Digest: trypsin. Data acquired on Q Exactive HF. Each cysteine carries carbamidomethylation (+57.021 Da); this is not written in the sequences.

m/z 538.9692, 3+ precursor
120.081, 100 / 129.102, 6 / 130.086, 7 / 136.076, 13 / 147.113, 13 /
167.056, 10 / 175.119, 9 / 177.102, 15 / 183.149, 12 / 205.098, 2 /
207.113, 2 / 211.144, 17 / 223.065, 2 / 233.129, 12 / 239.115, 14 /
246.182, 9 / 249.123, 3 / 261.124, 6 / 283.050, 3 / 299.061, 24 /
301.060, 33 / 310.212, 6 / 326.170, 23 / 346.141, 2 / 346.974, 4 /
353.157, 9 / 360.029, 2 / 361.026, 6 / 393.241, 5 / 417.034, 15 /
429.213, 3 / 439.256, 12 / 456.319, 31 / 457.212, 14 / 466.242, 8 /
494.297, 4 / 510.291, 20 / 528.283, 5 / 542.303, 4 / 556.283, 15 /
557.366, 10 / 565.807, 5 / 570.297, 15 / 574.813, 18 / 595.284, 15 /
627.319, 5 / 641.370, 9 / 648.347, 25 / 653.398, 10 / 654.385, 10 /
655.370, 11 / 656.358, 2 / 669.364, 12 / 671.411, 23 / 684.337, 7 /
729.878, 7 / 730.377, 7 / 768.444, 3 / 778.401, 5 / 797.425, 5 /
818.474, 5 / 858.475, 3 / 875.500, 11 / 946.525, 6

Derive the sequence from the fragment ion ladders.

The precursor sits at m/z 538.9692 with charge 3+, so the neutral mass is 1613.886 Da.

y ladder, read from the C-terminal end, beginning with water plus a proton (19.018):
y1 147.113: +128.095 = K
y2 246.182: +99.069 = V
y4 456.319: +210.137 = perhaps L/I + P (order unknown)
y5 557.366: +101.047 = T
y6 671.411: +114.045 = N
y7 818.474: +147.063 = F
y8 875.500: +57.026 = G
Between the last y ion and the whole peptide (MH+): 739.39 = a gap of unknown composition

For the b series, read from the N-terminus and start from a proton (1.007):
b2 211.144: +210.137 = perhaps L/I + P (order unknown)
b4 439.256: +228.112 = perhaps D + L/I, or E + V, or M + P (order unknown)
b5 570.297: +131.041 = M
b6 669.364: +99.067 = V
b(n) 797.425: +128.061 = perhaps Q, or A + G (order unknown)

Given the precursor mass, the b ion at 669.364 and the y ion at 875.500 break bonds that are 71.04 apart: A

Result: <gap 210.137><gap 228.112>MVAGFNT<gap 210.137>VK, incomplete where a mass is shown.

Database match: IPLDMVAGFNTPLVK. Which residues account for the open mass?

Gap 210.137 -> IP (210.137)
Gap 228.112 -> LD (228.111)
Gap 210.137 -> PL (210.137)
The whole peptide comes to 1613.885 Da, against 1613.886 measured.

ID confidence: 99%
Identified fragments: {"147.113": "y1", "246.182": "y2", "456.319": "y4", "557.366": "y5", "671.411": "y6", "818.474": "y7", "875.500": "y8", "211.144": "b2", "439.256": "b4", "570.297": "b5", "669.364": "b6", "797.425": "b8", "129.102": "y1-H2O", "130.086": "y1-NH3", "653.398": "y6-H2O", "654.385": "y6-NH3", "858.475": "y8-NH3", "183.149": "a2", "542.303": "a5", "641.370": "a6", "177.102": "internal GF-CO", "205.098": "internal GF", "310.212": "internal PLV", "326.170": "internal PLD", "346.141": "internal DMV", "457.212": "internal PLDM", "556.283": "internal PLDMV", "627.319": "internal PLDMVA", "120.081": "immonium F"}